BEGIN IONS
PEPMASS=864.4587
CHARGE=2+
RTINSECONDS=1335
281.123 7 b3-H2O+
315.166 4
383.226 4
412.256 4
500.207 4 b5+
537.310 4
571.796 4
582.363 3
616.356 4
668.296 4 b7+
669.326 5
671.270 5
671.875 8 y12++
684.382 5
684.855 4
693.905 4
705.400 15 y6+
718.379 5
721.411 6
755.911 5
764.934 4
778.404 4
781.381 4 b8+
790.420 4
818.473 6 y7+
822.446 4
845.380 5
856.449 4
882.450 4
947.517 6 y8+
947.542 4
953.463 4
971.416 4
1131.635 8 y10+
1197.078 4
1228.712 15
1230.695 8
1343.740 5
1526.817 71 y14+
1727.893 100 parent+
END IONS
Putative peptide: SNPSNPAIELGPEFKK
Match confidence: 90%
Other candidates: -
PTMs: none | Formula: C77H122N20O25 | Intensity explained: 63% | Bonds covered: 8 of 15 | Measured neutral mass: 1726.903 Da

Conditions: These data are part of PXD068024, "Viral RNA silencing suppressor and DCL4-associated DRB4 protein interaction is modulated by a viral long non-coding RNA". The biological source of the sample is Nicotiana benthamiana. Sample details: material: leaf; treatment: TurboID-EYFP-p14 (bait); extract: streptavidin enrichment of biotinylated proteins; dose: 200 µM biotin; time: 40 h post-infiltration plus 6 h biotin; method: timsTOF Pro 2, DDA. Protease used: trypsin.